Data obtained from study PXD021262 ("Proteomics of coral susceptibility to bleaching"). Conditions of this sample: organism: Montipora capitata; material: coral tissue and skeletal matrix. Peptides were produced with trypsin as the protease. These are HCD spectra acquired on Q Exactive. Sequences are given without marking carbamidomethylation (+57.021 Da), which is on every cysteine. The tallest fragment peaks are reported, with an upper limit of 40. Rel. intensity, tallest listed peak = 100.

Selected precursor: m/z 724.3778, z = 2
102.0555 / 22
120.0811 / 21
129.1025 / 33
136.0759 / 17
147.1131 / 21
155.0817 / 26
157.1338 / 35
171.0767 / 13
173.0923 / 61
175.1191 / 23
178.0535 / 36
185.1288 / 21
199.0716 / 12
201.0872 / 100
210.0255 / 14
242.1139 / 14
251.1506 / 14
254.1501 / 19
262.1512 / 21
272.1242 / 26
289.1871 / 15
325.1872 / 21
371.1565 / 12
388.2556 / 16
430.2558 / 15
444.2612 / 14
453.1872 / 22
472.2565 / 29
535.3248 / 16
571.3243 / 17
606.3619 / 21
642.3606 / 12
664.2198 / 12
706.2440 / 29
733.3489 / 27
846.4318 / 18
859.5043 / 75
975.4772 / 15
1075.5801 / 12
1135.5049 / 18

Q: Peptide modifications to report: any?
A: None.

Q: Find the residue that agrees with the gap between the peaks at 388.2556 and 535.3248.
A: For a gap of 147.0692, the match is phenylalanine (F), with residue mass 147.0684.

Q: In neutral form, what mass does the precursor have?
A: 1446.741 Da = 2 × (m/z − 1.00728).

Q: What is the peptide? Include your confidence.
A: AEATSEPGVAFVAAK (almost certain, 99%)

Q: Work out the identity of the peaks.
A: imm(E) 102.0555; imm(F) 120.0811; y_1-H2O 129.1025; y_1 147.1131; internal-PG 155.0817; a_2 173.0923; b_2 201.0872; internal-PGV 254.1501; b_3 272.1242; y_3 289.1871; internal-PGVA 325.1872; internal-SEPG 371.1565; y_4 388.2556; y_9^2+ 430.2558; internal-PGVAF 472.2565; y_5 535.3248; internal-PGVAFV 571.3243; y_6 606.3619; y_9 859.5043; y_11 1075.5801

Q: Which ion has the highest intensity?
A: m/z 201.0872 = b_2; the first 2 residues (AE), charge 1+.

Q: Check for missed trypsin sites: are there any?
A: None present.

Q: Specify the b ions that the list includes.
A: b2 and b3.

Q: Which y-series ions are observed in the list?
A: y1, y3, y4, y5, y6, y9 and y11.